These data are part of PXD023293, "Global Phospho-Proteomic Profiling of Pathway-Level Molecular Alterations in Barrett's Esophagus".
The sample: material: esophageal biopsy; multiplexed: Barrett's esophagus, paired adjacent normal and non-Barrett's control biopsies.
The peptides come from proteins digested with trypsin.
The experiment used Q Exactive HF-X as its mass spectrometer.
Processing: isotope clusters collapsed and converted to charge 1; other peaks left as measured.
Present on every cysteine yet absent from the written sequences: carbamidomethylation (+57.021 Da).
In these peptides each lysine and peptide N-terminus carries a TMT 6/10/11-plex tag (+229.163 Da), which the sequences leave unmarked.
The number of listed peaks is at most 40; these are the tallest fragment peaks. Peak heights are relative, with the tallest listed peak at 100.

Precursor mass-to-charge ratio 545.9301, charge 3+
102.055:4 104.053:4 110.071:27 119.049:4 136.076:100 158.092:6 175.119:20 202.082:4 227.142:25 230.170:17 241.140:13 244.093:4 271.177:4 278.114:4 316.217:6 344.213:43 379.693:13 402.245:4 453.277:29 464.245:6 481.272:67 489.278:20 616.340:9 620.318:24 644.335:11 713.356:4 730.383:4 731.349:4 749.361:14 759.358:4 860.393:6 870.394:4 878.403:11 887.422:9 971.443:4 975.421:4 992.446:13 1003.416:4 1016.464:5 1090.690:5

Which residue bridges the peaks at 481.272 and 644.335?
Gap: 163.063 | Match: tyrosine (Y) | Residue mass: 163.063

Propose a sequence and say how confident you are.
NHYNEEMSNLR, 0.99

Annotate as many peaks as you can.
mz,ion
102.055,immonium E
104.053,immonium M
110.071,immonium H
136.076,immonium Y
158.092,y1-NH3
175.119,y1
202.082,internal SN
230.170,tag ion
241.140,b2++
244.093,internal NE
271.177,y2-NH3
278.114,internal YN
316.217,a1
344.213,b1
379.693,b4++
402.245,y3
453.277,a2
464.245,b2-NH3
481.272,b2
489.278,y4
616.340,a3
620.318,y5
644.335,b3
749.361,y6
860.393,y7-H2O
870.394,b5-NH3
878.403,y7
887.422,b5
975.421,y8-NH3
992.446,y8
1016.464,b6

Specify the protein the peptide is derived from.
Desmoplakin (DSP, P15924), residues 1197 to 1207.

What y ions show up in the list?
y1, y3, y4, y5, y6, y7 and y8.

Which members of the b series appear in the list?
b1, b2, b3, b4, b5 and b6.